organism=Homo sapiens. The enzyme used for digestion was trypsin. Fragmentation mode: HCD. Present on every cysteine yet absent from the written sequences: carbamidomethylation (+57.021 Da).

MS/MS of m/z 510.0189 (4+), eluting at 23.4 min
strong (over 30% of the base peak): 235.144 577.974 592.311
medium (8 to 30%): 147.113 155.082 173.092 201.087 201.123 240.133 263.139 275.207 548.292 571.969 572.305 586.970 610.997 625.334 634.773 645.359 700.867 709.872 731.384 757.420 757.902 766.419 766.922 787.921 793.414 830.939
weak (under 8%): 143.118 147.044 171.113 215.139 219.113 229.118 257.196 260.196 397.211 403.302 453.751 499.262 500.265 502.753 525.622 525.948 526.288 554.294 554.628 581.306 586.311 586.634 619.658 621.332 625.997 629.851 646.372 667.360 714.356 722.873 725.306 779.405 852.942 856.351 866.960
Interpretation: [Carbamyl]-YVAEIEKEKEENEKKK 0.99
Mods: carbamylation on the N-terminus
Calculated monoisotopic mass: 2036.0426 Da
Bond coverage: 10 of 15
Organism: Homo sapiens
Residues the ladder does not order: E8-E13
Explained peaks: 147.113 (y1), 257.196 (y2-H2O), 275.207 (y2), 403.302 (y3), 554.294 (y13+++), 572.305 (y9-H2O++), 577.974 (y14+++), 581.306 (y9++), 610.997 (y15+++), 645.359 (y10++), 700.867 (y11-H2O++), 709.872 (y11++), 757.420 (y6-H2O), 757.902 (y12-NH3++), 766.419 (y12++), 766.922 (y12++ M+1), 830.939 (y13++)